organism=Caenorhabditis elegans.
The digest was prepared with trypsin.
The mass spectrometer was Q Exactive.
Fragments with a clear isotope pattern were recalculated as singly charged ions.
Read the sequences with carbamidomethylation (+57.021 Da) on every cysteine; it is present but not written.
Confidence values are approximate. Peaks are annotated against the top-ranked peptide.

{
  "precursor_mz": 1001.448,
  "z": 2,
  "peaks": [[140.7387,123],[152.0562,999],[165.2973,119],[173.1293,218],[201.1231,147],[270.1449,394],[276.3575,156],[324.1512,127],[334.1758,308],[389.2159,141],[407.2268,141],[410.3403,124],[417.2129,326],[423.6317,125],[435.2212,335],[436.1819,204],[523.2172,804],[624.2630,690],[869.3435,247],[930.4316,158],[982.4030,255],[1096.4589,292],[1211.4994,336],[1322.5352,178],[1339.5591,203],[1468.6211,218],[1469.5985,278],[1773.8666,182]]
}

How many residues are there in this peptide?
It has 17 residues.

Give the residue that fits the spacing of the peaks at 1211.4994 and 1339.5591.
The spacing of 128.0597 matches glutamine (Q), whose residue mass is 128.0586.

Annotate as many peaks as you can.
436.1819 y3 +CEK; 523.2172 y4 +S; 624.2630 y5 +T; 869.3435 y7 +NM; 1096.4589 y9 +NL; 1211.4994 y10 +D; 1339.5591 y11 +Q; 201.1231 b2 +VT; 435.2212 b4 +SF; 1322.5352 y11-NH3; 270.1449 b3-H2O; 417.2129 b4-H2O; 173.1293 a2; 407.2268 a4; 334.1758 internal SFV

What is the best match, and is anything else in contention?
VTSFVEQDNLNMTSCEK [99%]